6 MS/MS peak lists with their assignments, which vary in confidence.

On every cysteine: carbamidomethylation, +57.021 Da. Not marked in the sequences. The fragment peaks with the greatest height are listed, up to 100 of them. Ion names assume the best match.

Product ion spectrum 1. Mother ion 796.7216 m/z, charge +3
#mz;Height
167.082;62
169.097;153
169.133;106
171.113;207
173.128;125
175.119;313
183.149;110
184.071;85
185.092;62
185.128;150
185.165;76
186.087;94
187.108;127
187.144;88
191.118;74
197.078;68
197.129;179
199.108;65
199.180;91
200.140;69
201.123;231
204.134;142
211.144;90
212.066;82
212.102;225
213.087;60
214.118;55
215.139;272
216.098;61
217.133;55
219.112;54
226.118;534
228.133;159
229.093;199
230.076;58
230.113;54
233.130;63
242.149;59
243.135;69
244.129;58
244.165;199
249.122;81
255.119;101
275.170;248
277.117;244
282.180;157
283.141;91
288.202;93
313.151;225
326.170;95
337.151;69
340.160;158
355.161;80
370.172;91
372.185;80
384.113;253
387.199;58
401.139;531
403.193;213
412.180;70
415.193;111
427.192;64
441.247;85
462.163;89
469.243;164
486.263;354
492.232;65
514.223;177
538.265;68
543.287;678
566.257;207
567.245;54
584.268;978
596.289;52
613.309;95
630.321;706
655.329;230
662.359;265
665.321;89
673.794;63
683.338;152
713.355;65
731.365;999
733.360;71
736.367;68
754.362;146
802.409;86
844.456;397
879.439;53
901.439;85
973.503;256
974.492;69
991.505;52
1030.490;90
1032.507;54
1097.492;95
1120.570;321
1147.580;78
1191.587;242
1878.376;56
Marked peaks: y8 at 731.365; int. PQSGVD at 584.268; y7 at 630.321; y6 at 543.287; int. SGV-H2O at 226.118; b4 at 401.139; y9 at 844.456; y5 at 486.263; y11 at 1120.570; y10 at 973.503; b4-NH3 at 384.113; y3 at 275.170; y12 at 1191.587; int. PQS at 313.151; b2 at 229.093; b5 at 514.223; y5-NH3 at 469.243; int. GPNA at 340.160; y2 at 204.134; y2-NH3 at 187.108; b11 at 1097.492; int. PQSG at 370.172; int. PNA at 283.141; b2-NH3 at 212.066; y4-NH3 at 372.185; y8-H2O at 713.355; int. SGV at 244.129
Top hit: NNDGIPQSGVDVAFEITSGPNAGK as its M+1 isotope
Confidence: 0.99
Protein match: Big-1 domain-containing protein (CDV28_1096, A0A521G2K1)

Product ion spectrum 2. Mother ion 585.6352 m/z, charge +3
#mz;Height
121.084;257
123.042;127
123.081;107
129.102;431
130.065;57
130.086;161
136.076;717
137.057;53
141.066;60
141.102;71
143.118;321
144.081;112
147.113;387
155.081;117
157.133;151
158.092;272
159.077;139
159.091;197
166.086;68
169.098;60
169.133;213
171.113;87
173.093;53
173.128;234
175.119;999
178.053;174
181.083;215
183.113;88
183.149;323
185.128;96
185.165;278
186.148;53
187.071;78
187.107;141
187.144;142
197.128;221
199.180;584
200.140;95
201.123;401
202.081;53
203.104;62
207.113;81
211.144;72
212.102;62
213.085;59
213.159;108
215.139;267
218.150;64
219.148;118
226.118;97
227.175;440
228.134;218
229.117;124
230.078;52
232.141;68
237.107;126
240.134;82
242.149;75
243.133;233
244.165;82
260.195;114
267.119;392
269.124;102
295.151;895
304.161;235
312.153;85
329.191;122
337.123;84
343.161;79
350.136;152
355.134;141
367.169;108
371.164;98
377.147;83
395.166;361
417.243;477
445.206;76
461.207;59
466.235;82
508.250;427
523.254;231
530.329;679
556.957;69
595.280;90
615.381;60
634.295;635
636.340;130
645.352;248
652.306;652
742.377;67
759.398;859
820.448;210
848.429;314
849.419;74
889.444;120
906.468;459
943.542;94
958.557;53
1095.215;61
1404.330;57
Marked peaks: y1 at 175.119; y6 at 759.398; y4 at 530.329; b7 at 652.306; b7-H2O at 634.295; y3 at 417.243; y7 at 906.468; b5 at 508.250; b4 at 395.166; b9 at 848.429; y1-NH3 at 158.092; y5 at 645.352; y2 at 304.161; a2 at 159.077; y7-NH3 at 889.444; a4 at 367.169; b6 at 595.280; int. FND at 377.147; int. NDI at 343.161; b2 at 187.071; y6-NH3 at 742.377
Top hit: DAAHLSGPVFNDIIER as its M+1 isotope
Confidence: 0.99
Protein match: DUF1641 domain-containing protein (CDV28_101210, A0A521G5K0)

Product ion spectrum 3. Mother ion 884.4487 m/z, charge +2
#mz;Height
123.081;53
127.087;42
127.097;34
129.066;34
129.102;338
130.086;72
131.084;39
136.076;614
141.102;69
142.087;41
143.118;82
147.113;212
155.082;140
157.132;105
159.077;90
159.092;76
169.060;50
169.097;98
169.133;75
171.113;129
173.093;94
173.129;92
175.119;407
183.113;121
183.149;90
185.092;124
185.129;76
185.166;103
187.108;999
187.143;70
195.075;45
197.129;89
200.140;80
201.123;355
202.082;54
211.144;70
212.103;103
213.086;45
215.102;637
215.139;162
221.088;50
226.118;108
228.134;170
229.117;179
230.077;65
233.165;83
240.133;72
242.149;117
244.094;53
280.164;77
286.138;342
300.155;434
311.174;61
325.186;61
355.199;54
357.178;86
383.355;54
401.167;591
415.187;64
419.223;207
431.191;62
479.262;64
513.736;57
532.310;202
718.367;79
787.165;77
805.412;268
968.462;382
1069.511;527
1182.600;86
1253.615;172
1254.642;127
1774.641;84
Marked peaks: a2 at 187.108; b2 at 215.102; imm(Y) at 136.076; b4 at 401.167; y10 at 1069.511; int. ADI at 300.155; y9 at 968.462; int. DI-CO at 201.123; b3 at 286.138; y1-H2O at 129.102; y8 at 805.412; y1 at 147.113; y4 at 419.223; y5 at 532.310; int. DI at 229.117; y12 at 1253.615; int. LN at 228.134; int. LT at 215.139; int. VA at 171.113; int. IA-CO at 157.132; int. GT at 159.077; int. LT-H2O at 197.129; y11 at 1182.600; int. ELN at 357.178; int. VA-CO at 143.118; int. LN-CO at 200.140; y7 at 718.367; int. IA at 185.129; y1-NH3 at 130.086; int. LT-CO at 187.143
Top hit: DVADIALTYSGELNGTK as its M+1 isotope
Confidence: 0.99
Protein match: Outer membrane protein (Porin) (CDV28_11321, A0A521G1U5)

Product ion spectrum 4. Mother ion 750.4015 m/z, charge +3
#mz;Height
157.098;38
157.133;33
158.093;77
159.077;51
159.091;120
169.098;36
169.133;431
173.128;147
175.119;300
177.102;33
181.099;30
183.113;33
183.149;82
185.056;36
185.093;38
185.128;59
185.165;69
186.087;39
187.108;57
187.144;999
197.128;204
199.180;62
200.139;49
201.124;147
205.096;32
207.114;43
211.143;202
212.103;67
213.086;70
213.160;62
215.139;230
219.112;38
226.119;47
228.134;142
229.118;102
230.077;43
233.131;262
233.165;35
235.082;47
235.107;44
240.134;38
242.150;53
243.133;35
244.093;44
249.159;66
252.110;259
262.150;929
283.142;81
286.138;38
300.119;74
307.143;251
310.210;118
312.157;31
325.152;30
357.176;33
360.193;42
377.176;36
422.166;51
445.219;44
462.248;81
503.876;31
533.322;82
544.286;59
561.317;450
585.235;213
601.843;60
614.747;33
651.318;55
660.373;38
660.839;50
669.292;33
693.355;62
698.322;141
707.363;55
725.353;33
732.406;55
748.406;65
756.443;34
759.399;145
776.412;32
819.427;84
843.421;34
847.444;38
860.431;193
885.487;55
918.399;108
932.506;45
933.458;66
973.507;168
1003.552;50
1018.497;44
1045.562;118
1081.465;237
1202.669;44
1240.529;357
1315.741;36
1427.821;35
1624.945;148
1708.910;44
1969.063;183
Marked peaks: a2 at 187.144; y2 at 262.150; y1 at 175.119; b2 at 215.139; b2-H2O at 197.128; y15^2 at 860.431; y1-NH3 at 158.093; y6 at 660.373; y3 at 377.176
Top hit: ITGGTVSADEM(ox)LRIQAVIDSR as its M+1 isotope
Confidence: 0.45

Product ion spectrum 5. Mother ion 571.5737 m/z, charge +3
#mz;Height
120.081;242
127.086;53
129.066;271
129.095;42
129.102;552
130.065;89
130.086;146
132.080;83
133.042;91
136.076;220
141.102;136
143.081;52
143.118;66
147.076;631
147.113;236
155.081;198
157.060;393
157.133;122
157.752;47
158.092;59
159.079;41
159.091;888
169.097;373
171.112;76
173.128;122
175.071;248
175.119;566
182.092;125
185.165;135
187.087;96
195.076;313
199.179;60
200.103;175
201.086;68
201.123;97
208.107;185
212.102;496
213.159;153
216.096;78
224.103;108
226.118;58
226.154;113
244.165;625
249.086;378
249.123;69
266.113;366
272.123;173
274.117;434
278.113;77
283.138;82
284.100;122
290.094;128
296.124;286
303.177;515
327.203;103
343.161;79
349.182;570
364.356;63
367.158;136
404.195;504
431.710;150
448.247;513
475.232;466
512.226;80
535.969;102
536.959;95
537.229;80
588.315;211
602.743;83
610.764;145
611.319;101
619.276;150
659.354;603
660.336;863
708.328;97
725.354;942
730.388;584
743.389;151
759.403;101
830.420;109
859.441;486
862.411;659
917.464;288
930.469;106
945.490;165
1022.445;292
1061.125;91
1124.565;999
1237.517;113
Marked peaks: y6 at 725.354; imm(W) at 159.091; y7 at 862.411; a2 at 147.076; y3 at 349.182; y1 at 175.119; y4 at 448.247; b2-H2O at 157.060; y8 at 1022.445; b2 at 175.071; imm(Y) at 136.076; y7^2 at 431.710; y10^2 at 619.276; y10-NH3^2 at 610.764; b3 at 290.094; y10 at 1237.517; y5 at 611.319; y6-NH3 at 708.328; imm(C(cam)) at 133.042; y1-NH3 at 158.092
Top hit: SSDWNTCHNYVSSR
Confidence: 0.99
Precursor error: -0.9 ppm
Protein match: Transglutaminase elicitor (CDV28_11613, A0A521G1E4)

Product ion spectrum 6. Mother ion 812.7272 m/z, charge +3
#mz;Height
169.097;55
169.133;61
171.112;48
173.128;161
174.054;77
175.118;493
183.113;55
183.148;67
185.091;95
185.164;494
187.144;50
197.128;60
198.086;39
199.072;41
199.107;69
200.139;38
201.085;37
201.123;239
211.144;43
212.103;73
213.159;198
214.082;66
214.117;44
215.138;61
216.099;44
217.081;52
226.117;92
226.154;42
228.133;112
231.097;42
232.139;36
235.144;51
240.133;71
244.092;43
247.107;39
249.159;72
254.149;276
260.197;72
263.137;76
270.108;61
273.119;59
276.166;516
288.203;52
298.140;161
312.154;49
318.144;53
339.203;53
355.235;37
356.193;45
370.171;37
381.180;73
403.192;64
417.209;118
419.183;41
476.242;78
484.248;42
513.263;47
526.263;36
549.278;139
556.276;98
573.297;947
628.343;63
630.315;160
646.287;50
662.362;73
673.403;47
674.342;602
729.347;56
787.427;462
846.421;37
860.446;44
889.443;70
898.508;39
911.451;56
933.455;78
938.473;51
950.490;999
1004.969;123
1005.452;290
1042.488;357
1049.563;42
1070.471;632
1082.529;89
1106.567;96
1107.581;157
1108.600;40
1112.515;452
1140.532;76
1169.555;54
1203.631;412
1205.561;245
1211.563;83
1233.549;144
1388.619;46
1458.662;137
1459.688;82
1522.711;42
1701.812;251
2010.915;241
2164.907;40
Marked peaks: y8 at 950.490; y5 at 573.297; b10 at 1070.471; y6 at 674.342; y2 at 276.166; a2 at 185.164; y1 at 175.118; y7 at 787.427; y20^2 at 1112.515; y11 at 1203.631; int. PGV at 254.149; y15 at 1701.812; int. LS at 201.123; b2 at 213.159; int. LS-CO at 173.128; int. PAE at 298.140; b11 at 1233.549; y18^2 at 1004.969; int. YPGV at 417.209; y5-NH3 at 556.276; y10 at 1106.567; int. PS at 185.091; y4 at 476.242; y8-NH3 at 933.455; int. VY at 263.137; int. TP at 199.107; int. LT at 215.138; int. LT-H2O at 197.128; int. SQG at 273.119; int. PA at 169.097; int. LS-H2O at 183.113; int. YPG at 318.144; int. VY-CO at 235.144; int. LT-CO at 187.144; int. TP-CO at 171.112; int. SQ at 216.099; y9 at 1049.563; int. ET at 231.097; int. SQ-H2O at 198.086; int. AE at 201.085
Top hit: VLSQGSYPSEYPGVYLTPAETR, carrying a sodium ion in place of a proton (+21.982 Da) at an undetermined site
Confidence: 0.90
Protein match: sulfate adenylyltransferase (CDV28_10753, A0A521G2Z1)

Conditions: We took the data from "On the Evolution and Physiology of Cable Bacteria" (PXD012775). The sample material stems from Candidatus Electronema. The digestion used trypsin. What were the spectra measured on? Q Exactive. These are deconvoluted peaks, so an ion of higher charge, the precursor included, can appear at its 1+ m/z.